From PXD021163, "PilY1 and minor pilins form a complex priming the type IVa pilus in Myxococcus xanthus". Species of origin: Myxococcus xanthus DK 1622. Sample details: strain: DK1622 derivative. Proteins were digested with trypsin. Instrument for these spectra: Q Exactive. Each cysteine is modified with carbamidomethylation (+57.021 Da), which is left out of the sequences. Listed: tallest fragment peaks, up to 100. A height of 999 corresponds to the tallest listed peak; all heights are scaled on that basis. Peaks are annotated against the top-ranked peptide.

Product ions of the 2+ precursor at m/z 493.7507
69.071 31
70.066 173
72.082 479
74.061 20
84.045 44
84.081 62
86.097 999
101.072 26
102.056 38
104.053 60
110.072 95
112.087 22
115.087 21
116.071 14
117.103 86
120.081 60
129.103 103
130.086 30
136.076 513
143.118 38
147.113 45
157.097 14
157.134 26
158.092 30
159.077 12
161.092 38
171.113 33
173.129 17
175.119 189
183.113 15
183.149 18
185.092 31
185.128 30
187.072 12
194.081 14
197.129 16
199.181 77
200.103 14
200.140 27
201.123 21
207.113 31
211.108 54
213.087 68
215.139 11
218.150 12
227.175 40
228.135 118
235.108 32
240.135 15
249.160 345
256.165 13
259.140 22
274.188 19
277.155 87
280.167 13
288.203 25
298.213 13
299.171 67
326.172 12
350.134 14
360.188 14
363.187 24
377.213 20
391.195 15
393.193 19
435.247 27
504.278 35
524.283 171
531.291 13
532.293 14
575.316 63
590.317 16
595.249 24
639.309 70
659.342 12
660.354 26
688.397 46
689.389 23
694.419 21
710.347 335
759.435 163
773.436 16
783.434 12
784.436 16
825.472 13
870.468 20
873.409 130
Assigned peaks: 86.097 is immonium L/I | 136.076 is immonium Y | 249.160 is a2 | 710.347 is y6 | 175.119 is y1 | 524.283 is y4 | 873.409 is y7 | 277.155 is b2 | 639.309 is y5 | 120.081 is immonium F | 235.108 is int(YA) | 207.113 is int(YA-28) | 158.092 is y1-17 | 112.087 is immonium R-17 | 74.061 is immonium T | 377.213 is y3 | 360.188 is y3-17 | 350.134 is int(YAD) | 187.072 is int(AD) | 159.077 is int(AD-28)
Match: IYADFTTR (prob. 0.99)
Mods: none
Calculated mass: 985.4869 Da
Precursor error: -0.0 ppm
Matched intensity: 52%
Cleavages seen: 6 of 7
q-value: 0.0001